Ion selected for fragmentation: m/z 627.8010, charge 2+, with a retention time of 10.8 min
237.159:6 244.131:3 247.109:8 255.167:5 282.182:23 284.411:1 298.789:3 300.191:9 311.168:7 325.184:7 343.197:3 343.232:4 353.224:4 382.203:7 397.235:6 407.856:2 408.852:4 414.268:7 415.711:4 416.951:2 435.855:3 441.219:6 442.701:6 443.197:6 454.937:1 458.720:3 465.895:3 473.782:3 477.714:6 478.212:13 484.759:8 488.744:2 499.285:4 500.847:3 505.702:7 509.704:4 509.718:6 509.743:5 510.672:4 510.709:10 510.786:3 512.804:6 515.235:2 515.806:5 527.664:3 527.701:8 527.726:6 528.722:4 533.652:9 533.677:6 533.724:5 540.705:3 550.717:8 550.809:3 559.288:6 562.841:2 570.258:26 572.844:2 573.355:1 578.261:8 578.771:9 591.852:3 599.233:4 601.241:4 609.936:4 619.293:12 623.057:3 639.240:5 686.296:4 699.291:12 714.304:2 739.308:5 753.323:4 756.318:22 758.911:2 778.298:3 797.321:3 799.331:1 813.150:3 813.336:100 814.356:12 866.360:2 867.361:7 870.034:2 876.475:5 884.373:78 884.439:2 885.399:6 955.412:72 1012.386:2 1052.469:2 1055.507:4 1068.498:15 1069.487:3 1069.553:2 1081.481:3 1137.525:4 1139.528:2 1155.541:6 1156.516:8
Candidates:
1. VSLAAGGEEEHR - 99%
Modified residues: none
Elemental formula: C51H83N17O20
Calculated monoisotopic mass: 1253.6000 Da
Taxon: Bos taurus
Observed mass: 1253.587 Da
Order taken from the database: E10-R12
Assigned peaks:
y7	813.336
y8	884.373
y9	955.412
y4	570.258
b3-H2O	282.182
y6	756.318
y10	1068.498
y9++	478.212
y5	699.291
parent-NH3++	619.293
b3	300.191
y11++	578.261
y8-NH3	867.361
y3	441.219
y11	1155.541
y8++	442.701
y6-NH3	739.308
b4-H2O	353.224
y11-H2O	1137.525
b6	499.285
int SLAA	343.197
y8-H2O	866.360

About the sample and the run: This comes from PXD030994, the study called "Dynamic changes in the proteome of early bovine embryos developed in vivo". In terms of species, the sample is from Bos taurus. Digested with trypsin. MS used: timsTOF Pro.